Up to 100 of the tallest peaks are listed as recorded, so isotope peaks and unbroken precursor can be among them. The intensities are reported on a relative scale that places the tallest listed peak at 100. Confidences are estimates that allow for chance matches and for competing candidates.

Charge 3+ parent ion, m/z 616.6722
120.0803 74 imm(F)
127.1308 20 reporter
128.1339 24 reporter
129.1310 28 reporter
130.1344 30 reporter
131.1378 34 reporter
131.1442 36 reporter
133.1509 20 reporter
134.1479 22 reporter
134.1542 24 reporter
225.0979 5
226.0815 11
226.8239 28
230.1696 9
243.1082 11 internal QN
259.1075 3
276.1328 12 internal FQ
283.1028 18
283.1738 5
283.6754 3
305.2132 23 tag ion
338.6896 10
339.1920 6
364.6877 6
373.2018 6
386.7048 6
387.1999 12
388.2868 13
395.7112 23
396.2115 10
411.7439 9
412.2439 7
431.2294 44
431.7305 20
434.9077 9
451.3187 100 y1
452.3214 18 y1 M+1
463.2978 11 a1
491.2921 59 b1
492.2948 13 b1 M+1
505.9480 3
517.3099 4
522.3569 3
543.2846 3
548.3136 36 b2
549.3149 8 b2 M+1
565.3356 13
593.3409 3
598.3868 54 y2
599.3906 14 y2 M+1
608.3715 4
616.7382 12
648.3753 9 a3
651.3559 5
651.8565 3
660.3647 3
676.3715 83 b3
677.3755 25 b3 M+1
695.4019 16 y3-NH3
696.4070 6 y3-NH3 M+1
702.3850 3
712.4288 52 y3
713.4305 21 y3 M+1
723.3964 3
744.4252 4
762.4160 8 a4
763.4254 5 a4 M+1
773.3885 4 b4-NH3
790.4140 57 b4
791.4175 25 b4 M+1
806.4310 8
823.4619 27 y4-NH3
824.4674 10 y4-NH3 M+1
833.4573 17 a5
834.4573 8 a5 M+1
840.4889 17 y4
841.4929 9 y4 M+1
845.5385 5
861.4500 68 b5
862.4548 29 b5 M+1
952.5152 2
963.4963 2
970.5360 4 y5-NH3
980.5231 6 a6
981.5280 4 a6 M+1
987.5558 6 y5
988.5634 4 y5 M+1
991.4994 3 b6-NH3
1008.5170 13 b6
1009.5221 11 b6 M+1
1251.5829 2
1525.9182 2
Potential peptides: {"(+304.21)-WGQNAFQNFK(+304.21)": "secure"}
Elemental formula: C74[13C]14H128N18[15N]4O21; Theoretical neutral mass: 1846.9975 Da; Taxon: Bdellovibrio bacteriovorus; Precursor neutral mass: 1846.995 Da; Stretches of unproven order: none

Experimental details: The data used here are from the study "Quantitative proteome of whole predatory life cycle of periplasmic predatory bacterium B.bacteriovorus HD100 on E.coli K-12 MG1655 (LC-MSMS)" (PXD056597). The sample was taken from Bdellovibrio bacteriovorus HD100. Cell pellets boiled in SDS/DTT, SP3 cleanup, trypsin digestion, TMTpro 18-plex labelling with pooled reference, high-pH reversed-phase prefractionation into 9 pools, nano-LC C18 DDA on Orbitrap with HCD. Sample details: strain: HD100 and K-12 MG1655; material: cell pellet; genotype: wild type; medium: Ca/HEPES buffer. Protease: trypsin. The data come from Orbitrap Fusion Lumos.